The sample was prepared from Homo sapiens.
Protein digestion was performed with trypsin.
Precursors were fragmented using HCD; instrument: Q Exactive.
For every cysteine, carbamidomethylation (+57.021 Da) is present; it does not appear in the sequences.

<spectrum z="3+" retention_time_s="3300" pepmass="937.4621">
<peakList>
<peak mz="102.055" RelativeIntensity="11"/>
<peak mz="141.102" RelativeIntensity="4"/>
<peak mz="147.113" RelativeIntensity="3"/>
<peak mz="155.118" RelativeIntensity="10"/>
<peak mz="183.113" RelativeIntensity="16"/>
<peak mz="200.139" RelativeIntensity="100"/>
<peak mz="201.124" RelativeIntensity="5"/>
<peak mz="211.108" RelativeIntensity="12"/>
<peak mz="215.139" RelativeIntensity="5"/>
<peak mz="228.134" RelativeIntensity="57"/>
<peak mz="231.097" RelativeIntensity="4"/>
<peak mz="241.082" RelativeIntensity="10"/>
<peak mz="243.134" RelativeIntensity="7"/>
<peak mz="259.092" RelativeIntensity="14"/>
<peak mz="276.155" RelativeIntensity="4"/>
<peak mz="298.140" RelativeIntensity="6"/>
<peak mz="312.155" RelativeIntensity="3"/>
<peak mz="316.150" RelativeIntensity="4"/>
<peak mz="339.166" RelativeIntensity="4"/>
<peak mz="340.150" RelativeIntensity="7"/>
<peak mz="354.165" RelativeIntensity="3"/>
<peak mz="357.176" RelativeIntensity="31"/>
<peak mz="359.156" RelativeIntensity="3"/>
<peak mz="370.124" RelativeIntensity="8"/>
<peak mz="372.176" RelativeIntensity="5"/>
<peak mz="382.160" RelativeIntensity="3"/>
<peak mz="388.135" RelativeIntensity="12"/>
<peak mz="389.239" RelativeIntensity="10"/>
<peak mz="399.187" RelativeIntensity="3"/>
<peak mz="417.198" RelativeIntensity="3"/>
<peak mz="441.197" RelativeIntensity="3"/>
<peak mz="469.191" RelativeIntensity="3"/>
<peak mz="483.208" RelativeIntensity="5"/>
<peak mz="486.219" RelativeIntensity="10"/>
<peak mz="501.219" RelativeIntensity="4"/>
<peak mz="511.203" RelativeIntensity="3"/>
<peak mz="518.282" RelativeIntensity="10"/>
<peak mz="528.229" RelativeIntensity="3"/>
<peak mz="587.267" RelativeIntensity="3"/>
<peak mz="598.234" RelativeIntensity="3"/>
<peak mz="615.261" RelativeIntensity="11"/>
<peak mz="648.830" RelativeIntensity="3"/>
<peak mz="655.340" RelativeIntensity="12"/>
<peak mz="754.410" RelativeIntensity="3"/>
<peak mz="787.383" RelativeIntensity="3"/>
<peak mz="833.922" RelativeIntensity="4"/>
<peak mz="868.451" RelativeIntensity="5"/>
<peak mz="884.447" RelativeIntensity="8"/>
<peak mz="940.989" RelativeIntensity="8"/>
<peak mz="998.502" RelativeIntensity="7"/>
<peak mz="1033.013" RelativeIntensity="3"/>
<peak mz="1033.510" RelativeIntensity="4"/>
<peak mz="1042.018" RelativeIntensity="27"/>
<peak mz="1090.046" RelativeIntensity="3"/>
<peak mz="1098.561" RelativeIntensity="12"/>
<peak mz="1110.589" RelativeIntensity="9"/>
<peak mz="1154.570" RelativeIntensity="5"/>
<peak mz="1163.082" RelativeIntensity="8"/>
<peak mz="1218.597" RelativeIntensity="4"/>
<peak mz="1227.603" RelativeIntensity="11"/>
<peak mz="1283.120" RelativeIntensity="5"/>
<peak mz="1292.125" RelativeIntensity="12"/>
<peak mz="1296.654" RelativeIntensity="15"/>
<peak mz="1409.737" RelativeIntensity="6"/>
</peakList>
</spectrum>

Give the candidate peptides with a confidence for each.
NLQ[+0.9840]EEISDLTEQLGEGGKNVHELEK (very high, 99%)

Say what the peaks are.
y1 147.113
y2 276.155
y3 389.239
y4 518.282
y5 655.340
y6 754.410
y7 868.451
y10 1110.589
y12 1296.654
y12^2 648.830
y13 1409.737
y15^2 833.922
y16^2 884.447
y17^2 940.989
y18^2 998.502
y19^2 1042.018
y20^2 1098.561
y21^2 1163.082
y22^2 1227.603
y23^2 1292.125
b2 228.134
b3 357.176
b4 486.219
b5 615.261
y19-H2O^2 1033.013
y19-NH3^2 1033.510
y20-NH3^2 1090.046
y21-NH3^2 1154.570
y22-H2O^2 1218.597
y23-H2O^2 1283.120
b2-NH3 211.108
b3-H2O 339.166
b3-NH3 340.150
b4-NH3 469.191
b5-NH3 598.234
a2 200.139
a5 587.267
internal-IS-H2O 183.113
internal-IS 201.124
internal-LT 215.139
internal-TE 231.097
internal-Q[+0.9840]E-H2O 241.082
internal-LQ[+0.9840] 243.134
internal-Q[+0.9840]E 259.092
internal-ISD-H2O 298.140
internal-ISD 316.150
internal-LQ[+0.9840]E-H2O 354.165
internal-TEQ 359.156
internal-Q[+0.9840]EE-H2O 370.124
internal-LQ[+0.9840]E 372.176
internal-Q[+0.9840]EE 388.135
internal-SDLT 417.198
internal-LQ[+0.9840]EE 501.219
immonium E 102.055

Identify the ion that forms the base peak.
Peak m/z 200.139 -> a2: the first 2 residues (NL), charge 1+, minus CO.

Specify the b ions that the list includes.
b2, b3, b4 and b5.